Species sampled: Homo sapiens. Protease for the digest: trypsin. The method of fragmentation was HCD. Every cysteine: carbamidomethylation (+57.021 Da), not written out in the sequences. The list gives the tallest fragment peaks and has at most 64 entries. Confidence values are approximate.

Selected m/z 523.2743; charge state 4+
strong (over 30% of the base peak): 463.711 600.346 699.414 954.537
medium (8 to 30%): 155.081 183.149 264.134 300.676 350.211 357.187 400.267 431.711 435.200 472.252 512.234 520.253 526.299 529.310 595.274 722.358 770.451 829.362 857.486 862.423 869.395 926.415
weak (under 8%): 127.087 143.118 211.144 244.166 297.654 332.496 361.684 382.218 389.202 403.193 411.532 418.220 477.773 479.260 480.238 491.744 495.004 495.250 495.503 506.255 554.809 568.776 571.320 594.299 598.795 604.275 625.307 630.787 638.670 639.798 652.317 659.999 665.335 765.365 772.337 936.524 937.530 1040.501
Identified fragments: y2 +PK at 244.166 | y3 +R at 400.267 | y4 +E at 529.310 | y5 +A at 600.346 | y5²⁺ at 300.676 | y6 +V at 699.414 | y6²⁺ at 350.211 | y7 +A at 770.451 | y8 +S at 857.486 | y9 +P at 954.537 | y9²⁺ at 477.773 | y10²⁺ +P at 526.299 | y11²⁺ +G at 554.809 | y20⁴⁺ at 495.004 | b2 +LP at 211.144 | b9²⁺ at 418.220 | b10²⁺ +M(ox) at 491.744 | b11²⁺ +G at 520.253 | b12²⁺ +P at 568.776 | y9-H2O at 936.524 | a2 at 183.149 | int PG-CO at 127.087 | int PG at 155.081 | int AER at 357.187 | int PGAR at 382.218 | int PGARPD at 594.299 | y20⁴⁺ 13C at 495.250 | y20⁴⁺ 13C2 at 495.503 | y9-H2O 13C at 937.530
Sequence: LPGARPDAGM(ox)GPPSAVAERPK
Assignment confidence: 0.99
Could also be: -
Modifications: oxidation on M10 | Elemental formula: C89H148N28O28S | Calculated mass: 2089.0739 Da | Mass error: -2.8 ppm | Share of listed intensity explained: 60% | Protein: E3 ubiquitin-protein ligase Jade-2 (JADE2, Q9NQC1) | Residues: 720-740 | Organism: Homo sapiens | Precursor neutral mass: 2089.068 Da | Residues whose order the peaks leave open: G3-G9, P20-K21